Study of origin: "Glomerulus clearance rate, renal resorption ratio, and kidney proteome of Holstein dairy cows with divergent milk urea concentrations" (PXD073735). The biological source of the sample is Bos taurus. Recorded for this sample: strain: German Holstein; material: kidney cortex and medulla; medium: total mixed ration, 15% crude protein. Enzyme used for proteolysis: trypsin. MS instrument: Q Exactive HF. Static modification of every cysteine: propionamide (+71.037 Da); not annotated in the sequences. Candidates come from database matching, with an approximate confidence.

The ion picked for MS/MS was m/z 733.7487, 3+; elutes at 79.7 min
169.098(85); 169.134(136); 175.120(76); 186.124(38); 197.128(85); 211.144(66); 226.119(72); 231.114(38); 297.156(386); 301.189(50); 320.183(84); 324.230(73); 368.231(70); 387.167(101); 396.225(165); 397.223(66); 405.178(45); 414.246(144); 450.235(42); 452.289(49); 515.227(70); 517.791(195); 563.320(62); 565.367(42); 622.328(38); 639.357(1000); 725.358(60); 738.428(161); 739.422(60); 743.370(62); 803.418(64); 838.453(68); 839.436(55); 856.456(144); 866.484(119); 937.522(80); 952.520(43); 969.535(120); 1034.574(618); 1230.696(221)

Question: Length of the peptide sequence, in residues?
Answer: The peptide has 21 residues.

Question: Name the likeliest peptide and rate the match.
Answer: EFQAGPLLLPVPAQVPQPAAR
Confidence: 99%

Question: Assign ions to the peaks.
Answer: internal PA 169.098; internal PV-CO 169.134; y(1) 175.120; internal PV 197.128; internal PL 211.144; internal PQ 226.119; internal PAQ 297.156; y(6)^2 320.183; internal PLL 324.230; b(3)-H2O 387.167; internal VPAQ 396.225; y(4)-NH3 397.223; b(3) 405.178; y(4) 414.246; b(5)-H2O 515.227; y(10)^2 517.791; y(6)-NH3 622.328; y(6) 639.357; b(7)-H2O 725.358; y(7) 738.428; b(7) 743.370; b(8)-H2O 838.453; b(8)-NH3 839.436; b(8) 856.456; y(8) 866.484; y(9) 937.522; b(9)-NH3 952.520; b(9) 969.535; y(10) 1034.574; y(12) 1230.696